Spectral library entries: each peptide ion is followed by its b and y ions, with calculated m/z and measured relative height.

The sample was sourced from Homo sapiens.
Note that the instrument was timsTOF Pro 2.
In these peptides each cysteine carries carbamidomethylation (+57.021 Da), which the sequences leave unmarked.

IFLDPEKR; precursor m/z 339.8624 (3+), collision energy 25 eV
261.160 41 b2
265.158 80 y4 2+
303.214 17 y2
432.257 59 y3
529.309 100 y4
644.336 97 y5

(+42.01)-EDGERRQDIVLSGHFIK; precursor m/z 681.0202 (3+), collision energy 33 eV
401.235 21 y7 2+
450.769 19 y8 2+
514.723 18 b8 2+
571.265 45 b9 2+
601.346 44 y5
677.341 18 b11 2+
801.462 100 y7
900.530 20 y8
935.500 25 y16 2+
1028.439 49 b8
1141.523 33 b9
1240.592 27 b10

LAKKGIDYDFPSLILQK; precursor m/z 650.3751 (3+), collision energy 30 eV
313.223 52 b3
363.729 29 b7 2+
388.255 32 y3
399.758 59 y7 2+
445.261 36 b8 2+
473.292 20 y8 2+
501.340 46 y4
502.774 54 b9 2+
576.308 64 b10 2+
611.424 26 b6
614.424 28 y5
624.835 71 b11 2+
701.456 53 y6
726.451 9 b7
754.903 44 y13 2+
798.508 100 y7
889.514 18 b8
918.517 11 y16 2+
945.577 29 y8
1004.541 25 b9
1060.604 9 y9
1151.609 45 b10
1338.694 9 y11

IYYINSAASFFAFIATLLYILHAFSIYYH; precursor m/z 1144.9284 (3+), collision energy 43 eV
277.155 84 b2
319.140 100 y2
440.218 40 b3
482.203 16 y3
553.302 15 b4
667.345 37 b5
682.320 82 y5
754.377 16 b6
825.414 51 b7
896.451 39 b8
983.483 16 b9
1150.568 81 y9
1152.117 96 y19 2+
1269.167 40 y21 2+
1304.686 81 y22 2+
1340.204 81 y23 2+
1383.720 46 y24 2+
1426.715 15 y11
1440.742 16 y25 2+
1539.799 34 y12
1578.815 15 y27 2+

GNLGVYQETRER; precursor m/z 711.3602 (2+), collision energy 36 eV
285.156 86 b3
441.246 72 b5
561.310 33 y4
690.353 100 y5
861.410 16 b8
962.458 16 b9
1137.565 38 y9
1247.601 81 b11

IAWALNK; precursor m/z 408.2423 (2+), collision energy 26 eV
261.156 90 y2
371.208 40 b3
374.240 87 y3
442.245 100 b4
445.277 19 y4
631.356 90 y5
702.393 61 y6

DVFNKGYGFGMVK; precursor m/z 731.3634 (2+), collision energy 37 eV
246.181 22 y2
377.222 10 y3
434.243 100 y4
476.214 19 b4
581.312 39 y5
638.333 42 y6
661.330 11 b6
801.396 20 y7
858.418 39 y8
986.513 36 y9
1028.484 10 b9
1085.505 12 b10
1100.556 38 y10
1216.546 23 b11
1247.624 42 y11
1315.614 11 b12

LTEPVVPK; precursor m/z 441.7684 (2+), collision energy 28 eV
244.166 85 y2
343.234 70 y3
344.182 32 b3
441.234 37 b4
442.302 56 y4
539.355 100 y5
639.371 14 b6
668.398 32 y6
769.445 18 y7

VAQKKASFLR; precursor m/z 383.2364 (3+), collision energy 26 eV
288.203 64 y2
425.269 18 y7 2+
435.271 46 y3
489.298 19 y8 2+
522.303 52 y4
593.341 74 y5
721.436 100 y6
849.531 57 y7

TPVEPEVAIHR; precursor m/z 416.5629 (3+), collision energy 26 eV
248.653 31 y4 2+
298.176 30 b3
312.178 22 y2
411.235 5 y7 2+
425.262 100 y3
427.219 25 b4
475.756 23 y8 2+
496.299 64 y4
524.271 29 b5
595.367 25 y5
653.314 15 b6
724.410 20 y6
821.463 27 y7
950.505 16 y8